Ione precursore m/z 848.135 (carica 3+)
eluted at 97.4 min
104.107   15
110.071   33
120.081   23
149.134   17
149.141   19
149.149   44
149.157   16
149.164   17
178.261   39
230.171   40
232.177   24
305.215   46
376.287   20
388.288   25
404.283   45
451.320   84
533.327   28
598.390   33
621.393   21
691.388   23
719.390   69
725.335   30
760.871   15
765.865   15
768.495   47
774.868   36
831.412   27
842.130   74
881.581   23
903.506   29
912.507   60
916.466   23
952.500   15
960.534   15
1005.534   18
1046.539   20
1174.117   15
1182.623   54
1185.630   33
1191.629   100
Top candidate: [TMTpro]-VEADLAGHGQEVLIGLFK[TMTpro] and a calcium ion in place of two protons (+37.947 Da), position not fixed by the fragments, probability 90%
Species: Mus musculus
Annotation:
* 110.071 = H immonium
* 120.081 = F immonium
* 305.215 = intact tag
* 376.287 = a(1)
* 404.283 = b(1)
* 451.320 = y(1)
* 533.327 = b(2)
* 598.390 = y(2)
* 719.390 = b(4)
* 725.335 = b(11)++
* 765.865 = b(12)-H2O++
* 768.495 = y(4)
* 774.868 = b(12)++
* 831.412 = b(13)++
* 842.130 = precursor-H2O+++
* 881.581 = y(5)
* 903.506 = b(6)
* 912.507 = y(14)++
* 916.466 = b(15)++
* 960.534 = b(7)
* 1005.534 = y(16)++
* 1046.539 = b(17)++

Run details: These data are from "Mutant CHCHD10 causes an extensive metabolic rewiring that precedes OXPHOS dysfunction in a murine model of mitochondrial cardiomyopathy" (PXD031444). The sample under study is from Mus musculus. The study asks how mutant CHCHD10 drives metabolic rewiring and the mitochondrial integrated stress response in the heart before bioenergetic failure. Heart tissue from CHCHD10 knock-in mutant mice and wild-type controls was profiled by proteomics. Cleaved with trypsin. Instrument: Orbitrap Fusion Lumos (fragmentation by HCD).